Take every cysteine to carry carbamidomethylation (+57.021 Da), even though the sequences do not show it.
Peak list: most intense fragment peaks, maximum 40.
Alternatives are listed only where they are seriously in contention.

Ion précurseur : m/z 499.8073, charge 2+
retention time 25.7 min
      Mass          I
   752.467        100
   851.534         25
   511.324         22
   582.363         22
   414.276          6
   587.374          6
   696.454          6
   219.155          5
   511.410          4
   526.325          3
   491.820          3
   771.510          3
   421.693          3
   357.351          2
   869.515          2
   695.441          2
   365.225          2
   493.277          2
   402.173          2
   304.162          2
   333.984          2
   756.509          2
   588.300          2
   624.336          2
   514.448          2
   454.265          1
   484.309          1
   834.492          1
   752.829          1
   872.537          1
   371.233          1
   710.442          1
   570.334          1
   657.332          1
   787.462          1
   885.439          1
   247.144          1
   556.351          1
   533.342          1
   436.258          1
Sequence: FVGIAPGPIK (confidence 99%)
Modified residues: none | Calculated monoisotopic mass: 997.5961 Da | Backbone bonds with an ion: 6 of 9 | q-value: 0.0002 | Neutral mass: 997.600 Da | Stretches of unproven order: G7-K10
What each peak is: {"b2": 247.144, "b3": 304.162, "y4": 414.276, "y5": 511.324, "y6": 582.363, "y7": 695.441, "y8": 752.467, "b9-H2O": 834.492, "y9": 851.534}

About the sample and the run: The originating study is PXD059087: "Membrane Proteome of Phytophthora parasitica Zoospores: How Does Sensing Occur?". The biological material was derived from Phytophthora nicotianae. Flagella and cell bodies separated, membrane proteins enriched (Mem-PER kit), SDS-PAGE gel bands trypsin-digested, C18 desalted; nanoElute C18 Aurora column, timsTOF Pro, positive DDA-PASEF, PEAKS label-free quantification. Enzyme: trypsin. The instrument was timsTOF Pro.